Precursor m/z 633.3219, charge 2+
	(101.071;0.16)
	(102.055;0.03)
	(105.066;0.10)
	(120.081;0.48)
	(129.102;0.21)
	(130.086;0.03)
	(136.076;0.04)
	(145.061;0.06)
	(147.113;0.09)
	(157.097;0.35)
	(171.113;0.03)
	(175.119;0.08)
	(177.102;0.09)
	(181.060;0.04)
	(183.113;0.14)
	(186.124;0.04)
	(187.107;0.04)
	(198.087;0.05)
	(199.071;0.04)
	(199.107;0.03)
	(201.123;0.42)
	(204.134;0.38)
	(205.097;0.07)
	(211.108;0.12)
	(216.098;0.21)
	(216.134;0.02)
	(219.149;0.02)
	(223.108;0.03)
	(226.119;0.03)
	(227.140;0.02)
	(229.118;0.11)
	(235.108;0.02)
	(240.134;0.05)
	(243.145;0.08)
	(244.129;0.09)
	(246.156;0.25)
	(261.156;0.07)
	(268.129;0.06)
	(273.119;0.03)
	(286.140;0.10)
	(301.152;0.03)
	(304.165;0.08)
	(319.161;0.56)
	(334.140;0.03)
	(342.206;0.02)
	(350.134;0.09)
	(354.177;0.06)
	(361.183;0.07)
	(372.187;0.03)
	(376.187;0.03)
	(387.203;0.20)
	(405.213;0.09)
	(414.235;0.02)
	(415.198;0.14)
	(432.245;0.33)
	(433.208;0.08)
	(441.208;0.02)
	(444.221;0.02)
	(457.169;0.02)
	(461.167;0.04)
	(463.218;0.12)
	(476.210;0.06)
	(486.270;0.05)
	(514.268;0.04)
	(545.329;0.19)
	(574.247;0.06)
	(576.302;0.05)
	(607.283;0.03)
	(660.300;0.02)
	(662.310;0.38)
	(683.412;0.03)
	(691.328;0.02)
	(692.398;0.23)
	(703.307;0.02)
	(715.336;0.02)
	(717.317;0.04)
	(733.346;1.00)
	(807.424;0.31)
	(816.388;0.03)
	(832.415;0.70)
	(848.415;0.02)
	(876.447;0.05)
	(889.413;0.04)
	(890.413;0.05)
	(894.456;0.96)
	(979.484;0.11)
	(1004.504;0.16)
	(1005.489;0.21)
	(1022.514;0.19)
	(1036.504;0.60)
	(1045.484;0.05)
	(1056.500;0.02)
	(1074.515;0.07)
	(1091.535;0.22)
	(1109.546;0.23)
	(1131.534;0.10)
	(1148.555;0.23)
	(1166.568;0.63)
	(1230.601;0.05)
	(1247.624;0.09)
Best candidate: VGSQSDFLIDGK
Certainty: 0.99
Mass error: -0.5 ppm | Matched intensity: 58% | Bond coverage: 11 of 11 | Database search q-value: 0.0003 | Measured neutral mass: 1264.629 Da | Residues the ladder does not order: none
Labelled peaks: 101.071 imm Q, 120.081 imm F, 129.102 a2, 130.086 y1-NH3, 145.061 int GS, 147.113 y1, 157.097 b2, 186.124 y2-H2O, 187.107 y2-NH3, 198.087 int SQ-H2O, 201.123 int ID-CO, 204.134 y2, 216.098 int SQ, 216.134 a3, 226.119 b3-H2O, 229.118 int ID, 244.129 b3, 273.119 int GSQ, 286.140 int IDG, 301.152 y3-H2O, 319.161 y3, 350.134 int SDF, 354.177 b4-H2O, 372.187 b4, 376.187 int DFL, 414.235 y4-H2O, 432.245 y4, 441.208 b5-H2O, 463.218 int SDFL, 545.329 y5, 574.247 b6, 692.398 y6, 703.307 b7-H2O, 807.424 y7, 816.388 b8-H2O, 876.447 y8-H2O, 894.456 y8, 1004.504 y9-H2O, 1005.489 y9-NH3, 1022.514 y9, 1045.484 b10-NH3, 1091.535 y10-H2O, 1109.546 y10, 1148.555 y11-H2O, 1166.568 y11

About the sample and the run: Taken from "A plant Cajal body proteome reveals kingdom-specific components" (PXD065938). Source organism: Nicotiana benthamiana. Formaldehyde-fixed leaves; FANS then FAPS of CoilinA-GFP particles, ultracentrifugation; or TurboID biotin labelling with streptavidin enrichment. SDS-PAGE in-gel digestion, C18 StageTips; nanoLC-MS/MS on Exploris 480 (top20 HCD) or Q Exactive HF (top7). Digested with trypsin. Charge deconvolution was applied to those fragments whose charge was readable.